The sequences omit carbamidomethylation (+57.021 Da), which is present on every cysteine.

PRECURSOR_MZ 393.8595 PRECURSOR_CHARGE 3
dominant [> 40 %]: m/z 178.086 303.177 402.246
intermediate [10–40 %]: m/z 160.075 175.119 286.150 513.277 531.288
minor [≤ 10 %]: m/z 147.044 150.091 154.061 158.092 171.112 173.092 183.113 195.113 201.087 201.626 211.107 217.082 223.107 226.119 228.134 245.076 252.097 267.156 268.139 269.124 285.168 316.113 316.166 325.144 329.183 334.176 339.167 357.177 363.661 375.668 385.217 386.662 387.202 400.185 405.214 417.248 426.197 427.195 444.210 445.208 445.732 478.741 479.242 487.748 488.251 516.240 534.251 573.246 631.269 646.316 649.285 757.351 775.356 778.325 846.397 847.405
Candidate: (ac)-YKAEDEVQR, 0.98
PTMs: acetylation on the N-terminus; Observed mass: 1178.557 Da
Labelled peaks:
158.092	y1-NH3
173.092	int AE-CO
175.119	y1
178.086	a1
201.087	int AE
201.626	y3++
217.082	int ED-CO
228.134	int VQ
245.076	int ED
285.168	y2-H2O
286.150	y2-NH3
303.177	y2
316.113	int AED
316.166	b2-H2O
325.144	b5++
329.183	int KAE
334.176	b2
339.167	int EVQ-H2O
357.177	int EVQ
385.217	y3-NH3
387.202	b3-H2O
402.246	y3
405.214	b3
444.210	int KAED
478.741	y8-H2O++
479.242	y8-H2O++ M+1
487.748	y8++
513.277	y4-H2O
516.240	b4-H2O
531.288	y4
534.251	b4
631.269	b5-H2O
646.316	y5
649.285	b5
757.351	y6-H2O
775.356	y6
778.325	b6
846.397	y7
847.405	y7 M+1

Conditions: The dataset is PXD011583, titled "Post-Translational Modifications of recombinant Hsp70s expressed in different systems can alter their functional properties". Experimental condition: extract: in-gel trypsin digest. The mass spectrometer used for acquisition was Q Exactive.